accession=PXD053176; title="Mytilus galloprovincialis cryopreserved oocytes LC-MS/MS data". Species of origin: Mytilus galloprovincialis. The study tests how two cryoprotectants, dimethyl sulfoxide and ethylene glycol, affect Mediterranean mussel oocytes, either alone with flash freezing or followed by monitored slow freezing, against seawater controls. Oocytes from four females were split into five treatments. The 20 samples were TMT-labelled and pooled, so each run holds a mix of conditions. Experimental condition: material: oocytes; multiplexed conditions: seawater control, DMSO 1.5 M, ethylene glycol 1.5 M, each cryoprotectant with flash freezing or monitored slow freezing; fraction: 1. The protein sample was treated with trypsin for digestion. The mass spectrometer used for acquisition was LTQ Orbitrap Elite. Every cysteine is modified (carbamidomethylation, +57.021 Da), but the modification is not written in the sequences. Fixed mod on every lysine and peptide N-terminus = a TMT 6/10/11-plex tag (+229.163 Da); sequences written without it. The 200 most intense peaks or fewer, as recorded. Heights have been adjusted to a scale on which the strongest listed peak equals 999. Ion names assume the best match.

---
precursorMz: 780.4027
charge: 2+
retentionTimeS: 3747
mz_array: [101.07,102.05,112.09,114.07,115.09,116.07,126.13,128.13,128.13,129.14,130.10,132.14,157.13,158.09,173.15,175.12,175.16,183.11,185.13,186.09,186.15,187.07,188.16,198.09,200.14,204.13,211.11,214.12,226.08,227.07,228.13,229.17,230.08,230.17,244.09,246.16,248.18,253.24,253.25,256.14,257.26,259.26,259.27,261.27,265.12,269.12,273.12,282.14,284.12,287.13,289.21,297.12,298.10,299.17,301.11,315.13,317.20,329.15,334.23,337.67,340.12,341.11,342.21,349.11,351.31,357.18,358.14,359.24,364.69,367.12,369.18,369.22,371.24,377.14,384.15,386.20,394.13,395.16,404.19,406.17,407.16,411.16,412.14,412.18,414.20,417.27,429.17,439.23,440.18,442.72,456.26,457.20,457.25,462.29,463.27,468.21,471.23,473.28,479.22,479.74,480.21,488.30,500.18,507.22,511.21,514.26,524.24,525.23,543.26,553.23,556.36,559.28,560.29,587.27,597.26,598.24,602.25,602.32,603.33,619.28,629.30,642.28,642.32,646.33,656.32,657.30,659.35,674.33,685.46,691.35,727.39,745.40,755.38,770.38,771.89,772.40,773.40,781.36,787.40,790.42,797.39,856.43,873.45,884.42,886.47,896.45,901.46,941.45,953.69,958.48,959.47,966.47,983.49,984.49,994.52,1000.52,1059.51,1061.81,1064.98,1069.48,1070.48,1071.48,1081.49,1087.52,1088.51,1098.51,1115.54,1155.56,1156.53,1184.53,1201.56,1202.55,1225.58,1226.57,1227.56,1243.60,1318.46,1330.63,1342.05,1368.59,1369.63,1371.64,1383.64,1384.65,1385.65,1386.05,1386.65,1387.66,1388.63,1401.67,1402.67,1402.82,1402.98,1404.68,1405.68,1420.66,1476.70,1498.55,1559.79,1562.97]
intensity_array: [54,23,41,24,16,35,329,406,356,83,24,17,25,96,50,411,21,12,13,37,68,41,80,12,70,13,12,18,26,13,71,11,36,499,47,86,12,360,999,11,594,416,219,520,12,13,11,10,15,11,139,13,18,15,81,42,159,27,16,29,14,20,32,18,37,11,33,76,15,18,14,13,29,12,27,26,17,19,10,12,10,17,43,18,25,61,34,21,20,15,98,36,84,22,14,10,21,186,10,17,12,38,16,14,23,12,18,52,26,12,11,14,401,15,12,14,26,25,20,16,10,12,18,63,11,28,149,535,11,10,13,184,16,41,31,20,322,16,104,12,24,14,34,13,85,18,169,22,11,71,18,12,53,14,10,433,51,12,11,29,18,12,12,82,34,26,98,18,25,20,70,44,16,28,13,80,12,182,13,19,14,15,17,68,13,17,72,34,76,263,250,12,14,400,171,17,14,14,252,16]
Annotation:
ion	m/z
y1	175.12
y2	246.16
y3	359.24
y4	473.28
y5	602.32
y6	659.35
y7	787.40
y8	886.47
y9	1000.52
y10	1115.54
y11	1243.60
b1	317.20
b3	560.29
b4	674.33
b5	773.40
b6	901.46
b7	958.48
b8	1087.52
b9	1201.56
y1-NH3	158.09
y3-NH3	342.21
y4-NH3	456.26
y6-NH3	642.32
y7-NH3	770.38
y9-NH3	983.49
y10-NH3	1098.51
y11-NH3	1226.57
b3-NH3	543.26
b4-H2O	656.32
b4-NH3	657.30
b6-NH3	884.42
b7-NH3	941.45
b9-NH3	1184.53
a1	289.21
a2	417.27
a4	646.33
a5	745.40
p-NH3 2+	771.89
p	1559.79
int(QGE-H2O)	297.12
int(NLA)	299.17
int(GEN)	301.11
int(QGE)	315.13
int(DNV)	329.15
int(ENL)	357.18
int(QDN)	358.14
int(VQGE)	414.20
int(QGEN)	429.17
int(QDNV)	457.20
immonium Q	101.07
immonium E	102.05
immonium R-NH3	112.09
whole tag	230.17
tag reporter	126.13
tag reporter	128.13
tag reporter	128.13
tag reporter	129.14
y5 isotope	603.33
Possible peptides:
#1 SQDNVQGENLAR (prob. 99%)
Matched intensity: 49%
Cleavages seen: 11 of 11
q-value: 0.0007
Order taken from the database: none